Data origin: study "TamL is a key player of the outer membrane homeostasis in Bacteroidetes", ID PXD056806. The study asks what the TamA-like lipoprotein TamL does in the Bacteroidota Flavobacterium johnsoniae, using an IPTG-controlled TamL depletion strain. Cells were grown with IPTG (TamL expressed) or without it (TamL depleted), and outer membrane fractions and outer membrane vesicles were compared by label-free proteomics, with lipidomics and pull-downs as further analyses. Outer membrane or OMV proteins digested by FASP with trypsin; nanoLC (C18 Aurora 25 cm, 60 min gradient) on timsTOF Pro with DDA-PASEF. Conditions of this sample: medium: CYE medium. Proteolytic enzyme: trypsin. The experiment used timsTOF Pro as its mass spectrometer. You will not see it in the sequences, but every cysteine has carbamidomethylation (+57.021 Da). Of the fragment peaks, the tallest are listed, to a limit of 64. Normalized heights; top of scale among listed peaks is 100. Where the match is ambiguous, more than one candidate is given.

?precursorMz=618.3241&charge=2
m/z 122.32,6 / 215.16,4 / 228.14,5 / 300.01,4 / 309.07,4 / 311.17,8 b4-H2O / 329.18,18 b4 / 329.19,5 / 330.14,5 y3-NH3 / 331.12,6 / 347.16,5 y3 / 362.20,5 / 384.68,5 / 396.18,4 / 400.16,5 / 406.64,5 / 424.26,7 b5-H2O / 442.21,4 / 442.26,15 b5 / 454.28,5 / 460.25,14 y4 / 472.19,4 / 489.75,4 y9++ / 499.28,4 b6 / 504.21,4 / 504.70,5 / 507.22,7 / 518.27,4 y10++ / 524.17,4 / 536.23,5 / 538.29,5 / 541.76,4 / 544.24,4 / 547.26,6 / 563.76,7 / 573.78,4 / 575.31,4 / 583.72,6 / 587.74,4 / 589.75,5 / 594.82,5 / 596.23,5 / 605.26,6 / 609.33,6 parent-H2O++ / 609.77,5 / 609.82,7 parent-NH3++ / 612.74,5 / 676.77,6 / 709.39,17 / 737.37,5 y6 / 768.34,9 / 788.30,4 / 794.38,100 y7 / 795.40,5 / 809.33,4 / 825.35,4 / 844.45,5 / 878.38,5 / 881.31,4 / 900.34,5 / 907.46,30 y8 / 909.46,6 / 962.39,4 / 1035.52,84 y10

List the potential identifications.
- SIGAIGNYIGDR - firm, 99%

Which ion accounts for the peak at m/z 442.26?
m/z 442.26 = b5; the first 5 residues (SIGAI), charge 1+.

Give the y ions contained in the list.
y3, y4, y6, y7, y8, y9 and y10.

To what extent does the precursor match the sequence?
The calculated m/z equals 618.3226; accordingly, the error equals +2.5 ppm.

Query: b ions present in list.
b4, b5 and b6.